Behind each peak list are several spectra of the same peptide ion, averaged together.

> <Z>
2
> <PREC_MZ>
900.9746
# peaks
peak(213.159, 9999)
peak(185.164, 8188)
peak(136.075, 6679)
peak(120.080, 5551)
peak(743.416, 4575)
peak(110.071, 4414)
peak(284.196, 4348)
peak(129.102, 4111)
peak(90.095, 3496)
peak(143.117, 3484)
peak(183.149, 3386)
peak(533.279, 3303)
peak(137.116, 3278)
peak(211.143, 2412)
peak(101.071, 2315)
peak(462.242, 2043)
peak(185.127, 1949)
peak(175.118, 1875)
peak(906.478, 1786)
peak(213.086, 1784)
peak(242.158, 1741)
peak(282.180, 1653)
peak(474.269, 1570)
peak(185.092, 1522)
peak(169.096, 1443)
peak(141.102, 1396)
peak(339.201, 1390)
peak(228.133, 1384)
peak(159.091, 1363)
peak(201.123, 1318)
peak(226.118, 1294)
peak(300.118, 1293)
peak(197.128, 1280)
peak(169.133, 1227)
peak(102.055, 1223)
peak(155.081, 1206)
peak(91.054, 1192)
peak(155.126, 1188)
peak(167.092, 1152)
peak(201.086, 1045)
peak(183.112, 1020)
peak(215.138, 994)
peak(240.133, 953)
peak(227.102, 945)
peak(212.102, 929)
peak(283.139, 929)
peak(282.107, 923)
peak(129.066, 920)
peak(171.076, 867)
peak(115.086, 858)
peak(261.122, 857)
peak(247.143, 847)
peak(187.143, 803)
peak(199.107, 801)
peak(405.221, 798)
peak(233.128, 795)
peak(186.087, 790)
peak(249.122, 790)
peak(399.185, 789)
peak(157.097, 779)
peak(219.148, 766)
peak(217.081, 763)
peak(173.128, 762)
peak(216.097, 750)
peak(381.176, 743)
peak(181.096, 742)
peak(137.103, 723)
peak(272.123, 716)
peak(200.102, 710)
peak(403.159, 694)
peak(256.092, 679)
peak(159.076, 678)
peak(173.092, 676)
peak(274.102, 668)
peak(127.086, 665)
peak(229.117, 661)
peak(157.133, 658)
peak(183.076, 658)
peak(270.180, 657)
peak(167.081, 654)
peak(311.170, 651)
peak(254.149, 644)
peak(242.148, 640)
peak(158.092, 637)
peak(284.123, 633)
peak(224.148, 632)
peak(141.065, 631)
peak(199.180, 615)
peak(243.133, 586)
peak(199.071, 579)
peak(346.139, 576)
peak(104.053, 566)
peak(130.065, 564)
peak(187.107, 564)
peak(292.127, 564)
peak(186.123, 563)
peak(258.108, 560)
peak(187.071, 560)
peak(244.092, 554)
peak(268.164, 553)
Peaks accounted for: b2 +LV (213.159), b3 +A (284.196), y3-NH3 (381.176), a2 (185.164), internal AVG (228.133), internal IAG (242.148), internal GN(+0.98)T-H2O (256.092), internal VAV (270.180), internal VGN(+0.98) (272.123), internal GN(+0.98)T (274.102), internal PIA (282.180), internal AGY (292.127), internal PIAG (339.201), imm F (120.080), imm Y (136.075)
Matches:
1) LVAVGN(+0.98)TFVYPIAGYSK(+0.98) [60%]

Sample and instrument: The sample under study is from Escherichia coli. Fragmentation was carried out by HCD.